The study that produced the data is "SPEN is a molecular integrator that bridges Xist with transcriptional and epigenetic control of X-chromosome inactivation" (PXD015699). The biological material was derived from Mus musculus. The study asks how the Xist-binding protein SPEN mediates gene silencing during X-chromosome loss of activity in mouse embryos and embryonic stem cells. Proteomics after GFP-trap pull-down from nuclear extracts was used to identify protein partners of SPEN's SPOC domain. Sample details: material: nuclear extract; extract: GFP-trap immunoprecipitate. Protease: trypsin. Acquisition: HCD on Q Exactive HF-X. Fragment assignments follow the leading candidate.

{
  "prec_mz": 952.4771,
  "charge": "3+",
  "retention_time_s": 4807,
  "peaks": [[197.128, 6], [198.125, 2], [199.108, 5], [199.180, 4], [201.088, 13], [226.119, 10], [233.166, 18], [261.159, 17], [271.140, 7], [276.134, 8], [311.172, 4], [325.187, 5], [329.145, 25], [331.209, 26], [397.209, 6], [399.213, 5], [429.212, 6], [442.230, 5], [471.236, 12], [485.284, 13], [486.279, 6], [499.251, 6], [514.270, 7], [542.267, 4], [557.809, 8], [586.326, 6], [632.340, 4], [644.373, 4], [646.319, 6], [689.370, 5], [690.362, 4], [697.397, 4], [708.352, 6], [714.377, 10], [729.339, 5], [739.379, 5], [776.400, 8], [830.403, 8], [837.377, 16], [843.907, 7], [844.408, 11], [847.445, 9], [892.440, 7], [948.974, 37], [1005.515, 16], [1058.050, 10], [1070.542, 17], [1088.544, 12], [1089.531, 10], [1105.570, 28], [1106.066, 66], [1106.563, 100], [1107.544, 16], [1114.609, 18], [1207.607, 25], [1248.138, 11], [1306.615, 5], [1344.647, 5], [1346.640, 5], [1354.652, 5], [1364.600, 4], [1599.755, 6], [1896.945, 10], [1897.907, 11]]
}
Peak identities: 1106.563 is y20++ 13C2; 1106.066 is y20++ 13C; 948.974 is y17++; 1105.570 is y20++; 329.145 is b3; 1207.607 is y10; 1070.542 is y9; 1005.515 is y18++; 201.088 is b2; 844.408 is y15++ 13C; 1896.945 is y17; 714.377 is y6; 276.134 is int GFA; 843.907 is y15++; 499.251 is b5; 1599.755 is y14; 646.319 is b6; 1354.652 is y11; 442.230 is b4; 399.213 is y3
Candidates:
1) AEQLGFAELPLSGSTFHDQIAMLSHR (very strong, 99%)
Mods: none
Elemental formula: C126H195N35O39S
Precursor error: +0.8 ppm
Explained intensity: 53%
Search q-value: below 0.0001